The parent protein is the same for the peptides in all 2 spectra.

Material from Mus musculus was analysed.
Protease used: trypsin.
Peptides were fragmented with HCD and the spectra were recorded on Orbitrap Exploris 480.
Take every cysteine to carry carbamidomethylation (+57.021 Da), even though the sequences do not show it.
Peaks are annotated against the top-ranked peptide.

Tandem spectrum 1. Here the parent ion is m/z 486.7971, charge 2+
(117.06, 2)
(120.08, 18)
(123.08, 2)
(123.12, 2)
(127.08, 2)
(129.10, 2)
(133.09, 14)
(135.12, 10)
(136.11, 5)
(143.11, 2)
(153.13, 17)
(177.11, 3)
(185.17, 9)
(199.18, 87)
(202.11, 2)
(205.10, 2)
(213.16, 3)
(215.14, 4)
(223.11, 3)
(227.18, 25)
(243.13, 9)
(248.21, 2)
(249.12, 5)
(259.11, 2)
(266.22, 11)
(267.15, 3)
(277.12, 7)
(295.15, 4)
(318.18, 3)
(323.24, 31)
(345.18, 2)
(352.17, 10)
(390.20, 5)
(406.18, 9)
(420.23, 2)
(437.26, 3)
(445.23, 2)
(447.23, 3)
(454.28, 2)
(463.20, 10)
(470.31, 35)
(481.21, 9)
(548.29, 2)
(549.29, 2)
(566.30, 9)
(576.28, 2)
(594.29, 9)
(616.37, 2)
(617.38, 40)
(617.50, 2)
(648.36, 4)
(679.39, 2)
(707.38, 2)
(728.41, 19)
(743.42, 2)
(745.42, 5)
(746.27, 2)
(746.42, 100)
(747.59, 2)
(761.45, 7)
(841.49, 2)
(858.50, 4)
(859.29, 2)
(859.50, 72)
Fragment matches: 153.13 (y1 +K(+6)), 266.22 (y2 +L), 323.24 (y3 +G), 470.31 (y4 +F), 617.38 (y5 +F), 746.42 (y6 +E), 859.50 (y7 +L), 227.18 (b2 +IL), 135.12 (y1-H2O), 136.11 (y1-NH3), 248.21 (y2-H2O), 728.41 (y6-H2O), 841.49 (y7-H2O), 199.18 (a2), 205.10 (FG internal), 215.14 (LE-CO internal), 243.13 (LE internal), 249.12 (EF-CO internal), 259.11 (EF-H2O internal), 267.15 (FF-CO internal), 277.12 (EF internal), 295.15 (FF internal), 318.18 (FGL internal), 352.17 (FFG internal), 390.20 (LEF internal), 481.21 (EFFG internal), 120.08 (F immonium)
Candidate: ILEFFGLK(+6)
Confidence: firm, 99%

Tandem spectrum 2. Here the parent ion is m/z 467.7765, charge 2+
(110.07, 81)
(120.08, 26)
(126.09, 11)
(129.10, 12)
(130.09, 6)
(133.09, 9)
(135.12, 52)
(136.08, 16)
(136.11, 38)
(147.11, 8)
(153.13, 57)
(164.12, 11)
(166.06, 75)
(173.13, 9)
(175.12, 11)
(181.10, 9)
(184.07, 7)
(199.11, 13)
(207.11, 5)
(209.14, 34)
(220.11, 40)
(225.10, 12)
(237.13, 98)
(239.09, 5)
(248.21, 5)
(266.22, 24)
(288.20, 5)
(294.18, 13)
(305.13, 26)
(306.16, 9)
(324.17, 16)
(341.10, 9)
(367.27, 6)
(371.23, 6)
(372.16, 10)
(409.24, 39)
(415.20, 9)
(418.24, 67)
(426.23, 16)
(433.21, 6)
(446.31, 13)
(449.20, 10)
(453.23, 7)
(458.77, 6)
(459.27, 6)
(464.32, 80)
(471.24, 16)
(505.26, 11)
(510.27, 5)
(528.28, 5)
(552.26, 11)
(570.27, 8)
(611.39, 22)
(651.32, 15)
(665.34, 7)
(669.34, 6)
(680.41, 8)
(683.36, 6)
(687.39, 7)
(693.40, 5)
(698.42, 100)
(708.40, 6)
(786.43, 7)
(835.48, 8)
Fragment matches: 153.13 (y1 +K(+6)), 266.22 (y2 +L), 367.27 (y3 +T), 464.32 (y4 +P), 611.39 (y5 +F), 698.42 (y6 +S), 835.48 (y7 +H), 418.24 (y7++), 237.13 (b2 +VH), 324.17 (b3 +S), 471.24 (b4 +F), 669.34 (b6 +PT), 135.12 (y1-H2O), 136.11 (y1-NH3), 248.21 (y2-H2O), 446.31 (y4-H2O), 680.41 (y6-H2O), 409.24 (y7-H2O++), 306.16 (b3-H2O), 453.23 (b4-H2O), 651.32 (b6-H2O), 209.14 (a2), 458.77 (precursor-H2O++), 459.27 (precursor-NH3++), 181.10 (PT-H2O internal), 199.11 (PT internal), 225.10 (HS internal), 372.16 (HSF internal), 433.21 (SFPT internal), 110.07 (H immonium), 120.08 (F immonium)
Candidate: VHSFPTLK(+6)
Confidence: firm, 99%

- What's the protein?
  Protein disulfide-isomerase (P4hb, P09103).

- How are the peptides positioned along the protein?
  ILEFFGLK (303-310), VHSFPTLK (439-446).

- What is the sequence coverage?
  16 of 509 residues (3%).